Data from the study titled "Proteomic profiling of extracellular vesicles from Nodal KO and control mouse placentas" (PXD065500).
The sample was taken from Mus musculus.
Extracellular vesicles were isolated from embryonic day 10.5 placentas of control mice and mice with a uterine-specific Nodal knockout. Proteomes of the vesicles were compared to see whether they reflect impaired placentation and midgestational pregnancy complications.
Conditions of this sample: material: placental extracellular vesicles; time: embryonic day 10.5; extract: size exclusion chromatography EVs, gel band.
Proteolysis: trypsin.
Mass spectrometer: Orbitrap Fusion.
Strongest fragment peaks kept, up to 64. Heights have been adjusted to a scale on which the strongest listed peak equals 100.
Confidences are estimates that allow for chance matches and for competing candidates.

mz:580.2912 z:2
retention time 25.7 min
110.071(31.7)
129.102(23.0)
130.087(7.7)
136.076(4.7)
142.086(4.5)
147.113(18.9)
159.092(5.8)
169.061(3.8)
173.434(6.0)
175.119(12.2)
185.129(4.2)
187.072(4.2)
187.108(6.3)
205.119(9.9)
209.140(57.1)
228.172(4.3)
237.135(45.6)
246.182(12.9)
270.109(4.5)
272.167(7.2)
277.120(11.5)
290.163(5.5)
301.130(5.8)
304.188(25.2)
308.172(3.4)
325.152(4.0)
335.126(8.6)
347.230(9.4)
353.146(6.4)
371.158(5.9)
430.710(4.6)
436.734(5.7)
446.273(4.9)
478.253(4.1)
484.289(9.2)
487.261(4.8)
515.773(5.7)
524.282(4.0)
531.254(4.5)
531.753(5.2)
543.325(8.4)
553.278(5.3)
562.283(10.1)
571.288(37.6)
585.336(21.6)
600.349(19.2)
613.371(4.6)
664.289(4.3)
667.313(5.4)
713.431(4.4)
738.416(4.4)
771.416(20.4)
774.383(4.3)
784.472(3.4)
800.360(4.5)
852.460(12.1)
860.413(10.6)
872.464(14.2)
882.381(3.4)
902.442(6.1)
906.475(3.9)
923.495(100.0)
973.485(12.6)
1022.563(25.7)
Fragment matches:
y1 +K 147.113
y3 +SL 347.230
y4 +H 484.289
y5 +T 585.336
y6 +W 771.416
y7 +T 872.464
y7²⁺ 436.734
y8²⁺ +T 487.261
y9²⁺ +G 515.773
b2 +EG 187.072
y1-H2O 129.102
y1-NH3 130.087
y8-H2O²⁺ 478.253
b2-H2O 169.061
b3-H2O 270.109
b4-H2O 371.158
b8-H2O 882.381
precursor-H2O²⁺ 571.288
imm. H 110.071
imm. W 159.092
Call: EGTTWTHSLK (99%)
Elemental formula: C51H78N14O17 | Theoretical neutral mass: 1158.5669 Da | Share of listed intensity explained: 32% | From protein: Lysosomal enzyme trafficking factor (Lyset, Q8BH26) | Residues: 83-92 | Protein's organism: Mus musculus | Measured neutral mass: 1158.568 Da